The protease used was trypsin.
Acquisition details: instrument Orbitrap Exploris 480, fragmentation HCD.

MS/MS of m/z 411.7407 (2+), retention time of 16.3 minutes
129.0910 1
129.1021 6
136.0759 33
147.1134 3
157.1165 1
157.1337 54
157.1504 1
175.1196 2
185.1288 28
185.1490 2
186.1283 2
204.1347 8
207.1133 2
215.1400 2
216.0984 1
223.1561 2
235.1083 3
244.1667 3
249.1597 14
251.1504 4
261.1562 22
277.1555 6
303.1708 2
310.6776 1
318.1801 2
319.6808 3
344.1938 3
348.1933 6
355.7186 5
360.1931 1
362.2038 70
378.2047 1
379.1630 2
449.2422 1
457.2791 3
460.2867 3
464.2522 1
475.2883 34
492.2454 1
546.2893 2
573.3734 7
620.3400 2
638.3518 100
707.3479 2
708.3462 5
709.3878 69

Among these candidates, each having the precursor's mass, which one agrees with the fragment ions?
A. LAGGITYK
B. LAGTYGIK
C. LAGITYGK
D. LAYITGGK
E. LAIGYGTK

D fits best.

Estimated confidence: near certain
Peak assignments: 638.3518 y6 | 362.2038 y4 | 709.3878 y7 | 157.1337 a2 | 475.2883 y5 | 136.0759 immonium Y | 185.1288 b2 | 261.1562 y3 | 249.1597 YI-CO internal | 204.1347 y2 | 348.1933 b3 | 129.1021 y1-H2O | 277.1555 YI internal | 147.1134 y1 | 344.1938 y4-H2O | 319.6808 y6 2+ | 235.1083 AY internal | 457.2791 y5-H2O | 620.3400 y6-H2O | 215.1400 IT internal | 207.1133 AY-CO internal | 378.2047 YIT internal | 360.1931 YIT-H2O internal | 310.6776 y6-H2O 2+ | 216.0984 TGG internal | 449.2422 AYIT internal